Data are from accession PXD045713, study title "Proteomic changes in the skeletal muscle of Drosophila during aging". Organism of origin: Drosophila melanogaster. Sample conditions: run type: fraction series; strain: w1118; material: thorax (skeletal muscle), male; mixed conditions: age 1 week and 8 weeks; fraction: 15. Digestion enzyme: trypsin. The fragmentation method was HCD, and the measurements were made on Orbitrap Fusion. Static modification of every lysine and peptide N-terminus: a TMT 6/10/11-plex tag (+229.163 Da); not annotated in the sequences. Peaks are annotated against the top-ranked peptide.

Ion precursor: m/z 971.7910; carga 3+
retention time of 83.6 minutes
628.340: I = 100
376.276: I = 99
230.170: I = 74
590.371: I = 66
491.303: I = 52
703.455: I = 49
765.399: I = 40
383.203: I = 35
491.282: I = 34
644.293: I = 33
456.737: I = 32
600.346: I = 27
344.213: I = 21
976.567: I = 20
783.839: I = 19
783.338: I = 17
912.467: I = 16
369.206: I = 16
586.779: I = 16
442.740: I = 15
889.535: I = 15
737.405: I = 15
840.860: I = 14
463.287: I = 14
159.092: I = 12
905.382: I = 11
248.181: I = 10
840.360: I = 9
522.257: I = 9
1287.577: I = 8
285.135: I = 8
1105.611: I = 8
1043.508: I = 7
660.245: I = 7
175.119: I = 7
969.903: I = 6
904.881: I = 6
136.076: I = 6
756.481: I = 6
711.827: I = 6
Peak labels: 376.276 = y1 +K | 491.303 = y2 +D | 590.371 = y3 +V | 703.455 = y4 +L | 889.535 = y5 +W | 976.567 = y6 +S | 1105.611 = y7 +E | 344.213 = b1 +N | 491.282 = b2 +F | 628.340 = b3 +H | 765.399 = b4 +H | 383.203 = b4++ | 912.467 = b5 +F | 456.737 = b5++ | 1043.508 = b6 +M | 522.257 = b6++ | 586.779 = b7++ +E | 1287.577 = b8 +D | 644.293 = b8++ | 783.338 = b10++ +YD | 840.360 = b11++ +N | 904.881 = b12++ +E | 463.287 = a2 | 600.346 = a3 | 737.405 = a4 | 285.135 = FH internal | 136.076 = Imm-Y | 159.092 = Imm-W | 230.170 = cleaved tag | 783.839 = b10++ isotope | 840.860 = b11++ isotope | 905.382 = b12++ isotope
Matches:
1. NFHHFMEDYDNEESWLVDK, 99%
Chemical formula: C126[13C]8H187N29[15N]2O40S; Theoretical neutral mass: 2912.3481 Da; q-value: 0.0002